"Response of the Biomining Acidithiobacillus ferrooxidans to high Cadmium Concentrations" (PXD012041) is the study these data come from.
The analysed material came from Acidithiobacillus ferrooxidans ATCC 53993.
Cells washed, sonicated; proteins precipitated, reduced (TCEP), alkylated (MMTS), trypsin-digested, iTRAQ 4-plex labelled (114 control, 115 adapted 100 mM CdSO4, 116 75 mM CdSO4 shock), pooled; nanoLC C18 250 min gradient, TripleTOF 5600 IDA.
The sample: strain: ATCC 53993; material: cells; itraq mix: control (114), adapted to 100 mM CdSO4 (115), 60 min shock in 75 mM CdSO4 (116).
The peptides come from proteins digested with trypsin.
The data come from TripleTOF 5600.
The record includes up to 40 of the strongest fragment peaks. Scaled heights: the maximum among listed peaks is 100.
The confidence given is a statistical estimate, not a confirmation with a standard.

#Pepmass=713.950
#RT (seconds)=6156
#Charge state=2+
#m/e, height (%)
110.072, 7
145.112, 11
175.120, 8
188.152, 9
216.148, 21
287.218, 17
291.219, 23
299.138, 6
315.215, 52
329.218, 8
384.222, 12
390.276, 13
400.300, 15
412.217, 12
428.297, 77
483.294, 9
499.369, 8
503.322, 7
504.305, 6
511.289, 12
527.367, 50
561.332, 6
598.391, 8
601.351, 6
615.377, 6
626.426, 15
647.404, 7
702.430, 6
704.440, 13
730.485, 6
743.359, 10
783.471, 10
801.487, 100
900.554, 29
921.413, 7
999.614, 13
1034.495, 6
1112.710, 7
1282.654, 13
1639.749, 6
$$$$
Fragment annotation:
m/z 291.219: y1 +K(itraq4)
m/z 390.276: y2 +V
m/z 704.440: y6
m/z 801.487: y7 +P
m/z 900.554: y8 +V
m/z 999.614: y9 +V
m/z 1112.710: y10 +L
m/z 216.148: b1 +(itraq4)-A
m/z 315.215: b2 +V
m/z 428.297: b3 +L
m/z 527.367: b4 +V
m/z 626.426: b5 +V
m/z 783.471: y7-H2O
m/z 188.152: a1
m/z 287.218: a2
m/z 400.300: a3
m/z 499.369: a4
m/z 412.217: internal-PGSGL
ID: (itraq4)-AVLVVPGSGLVK(itraq4) - 99%
Theoretical neutral mass: 1425.9163 Da | Matched intensity: 74% | Bonds covered: 8 of 11 | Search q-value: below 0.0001 | From protein: 3-isopropylmalate dehydratase large subunit (leuC, B5ENJ1) | Protein positions: 374-385 | Neutral mass: 1425.885 Da | Stretches of unproven order: G7-L10